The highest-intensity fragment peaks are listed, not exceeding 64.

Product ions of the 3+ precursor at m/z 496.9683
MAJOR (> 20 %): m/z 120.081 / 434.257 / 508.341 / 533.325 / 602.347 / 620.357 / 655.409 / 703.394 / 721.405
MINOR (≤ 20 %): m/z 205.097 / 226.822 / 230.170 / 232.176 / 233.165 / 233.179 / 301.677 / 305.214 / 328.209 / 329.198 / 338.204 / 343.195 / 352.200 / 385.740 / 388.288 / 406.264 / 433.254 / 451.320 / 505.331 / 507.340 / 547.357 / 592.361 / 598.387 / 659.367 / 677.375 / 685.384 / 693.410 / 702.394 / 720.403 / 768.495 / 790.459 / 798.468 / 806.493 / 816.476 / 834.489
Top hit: [+304.2071]-EVSTLFGK[+304.2071]
Certainty: almost certain, 99%
Not ruled out: -
Calculated monoisotopic mass: 1487.8845 Da
Share of listed intensity explained: 86%
Fragment matches:
m/z 120.081: immonium F
m/z 205.097: int FG
m/z 305.214: intact tag
m/z 328.209: y(3) 2+
m/z 406.264: a(1)
m/z 434.257: b(1)
m/z 451.320: y(1)
m/z 505.331: a(2)
m/z 508.341: y(2)
m/z 533.325: b(2)
m/z 592.361: a(3)
m/z 602.347: b(3)-H2O
m/z 620.357: b(3)
m/z 655.409: y(3)
m/z 693.410: a(4)
m/z 703.394: b(4)-H2O
m/z 721.405: b(4)
m/z 768.495: y(4)
m/z 806.493: a(5)
m/z 816.476: b(5)-H2O
m/z 834.489: b(5)

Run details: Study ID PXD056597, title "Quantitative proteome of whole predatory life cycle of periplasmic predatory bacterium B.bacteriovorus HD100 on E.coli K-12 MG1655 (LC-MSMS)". Taxonomy: Bdellovibrio bacteriovorus HD100. The sample: strain: HD100 and K-12 MG1655; material: cell pellet; genotype: wild type; medium: Ca/HEPES buffer. Protein cleavage by trypsin. What were the spectra measured on? Orbitrap Fusion Lumos.